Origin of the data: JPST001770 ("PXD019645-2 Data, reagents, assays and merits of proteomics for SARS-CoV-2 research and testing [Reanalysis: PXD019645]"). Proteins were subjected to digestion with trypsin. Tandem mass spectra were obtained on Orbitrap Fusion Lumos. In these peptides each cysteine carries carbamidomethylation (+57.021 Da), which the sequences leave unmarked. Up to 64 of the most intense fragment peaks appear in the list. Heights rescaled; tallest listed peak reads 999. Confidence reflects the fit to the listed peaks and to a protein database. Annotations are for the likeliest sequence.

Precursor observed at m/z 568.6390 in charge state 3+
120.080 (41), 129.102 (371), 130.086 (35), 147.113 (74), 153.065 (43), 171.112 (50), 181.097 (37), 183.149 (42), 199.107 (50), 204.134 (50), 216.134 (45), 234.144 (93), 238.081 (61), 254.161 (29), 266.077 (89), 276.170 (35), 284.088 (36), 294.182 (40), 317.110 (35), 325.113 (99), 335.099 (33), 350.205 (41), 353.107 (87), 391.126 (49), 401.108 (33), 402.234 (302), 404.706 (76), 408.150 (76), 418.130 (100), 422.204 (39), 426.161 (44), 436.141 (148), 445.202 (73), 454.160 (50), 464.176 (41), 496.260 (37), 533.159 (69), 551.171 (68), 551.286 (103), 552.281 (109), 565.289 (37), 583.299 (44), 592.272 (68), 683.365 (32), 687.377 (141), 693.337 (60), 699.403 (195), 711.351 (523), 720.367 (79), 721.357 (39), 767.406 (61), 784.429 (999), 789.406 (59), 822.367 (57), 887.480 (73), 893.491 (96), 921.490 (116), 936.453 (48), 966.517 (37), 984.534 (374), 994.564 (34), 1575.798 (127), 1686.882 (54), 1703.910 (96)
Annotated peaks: 147.11 -> y1+ | 234.14 -> y2+ | 402.23 -> y4+ | 699.40 -> y7+ | 350.21 -> y7++ | 887.48 -> y9+ | 984.53 -> y10+ | 1575.80 -> y16+ | 216.13 -> b2+ | 445.20 -> b5+ | 592.27 -> b6+ | 720.37 -> b7+ | 129.10 -> y1-H2O+ | 130.09 -> y1-NH3+ | 966.52 -> y10-H2O+ | 199.11 -> b2-NH3+ | 317.11 -> int. SGGD | 120.08 -> immonium F
Likeliest peptide: KSGGDFKPTSPSLPASK
ID confidence: 0.99
Also possible: none close
Elemental formula: C75H122N20O25
Theoretical neutral mass: 1702.8890 Da
Precursor mass error: +3.6 ppm
Share of listed intensity explained: 33%
Cleavages seen: 10 of 16
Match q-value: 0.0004
Measured neutral mass: 1702.895 Da
Order not shown by the fragments: G3-D5, T9-S10, P11-L13, P14-A15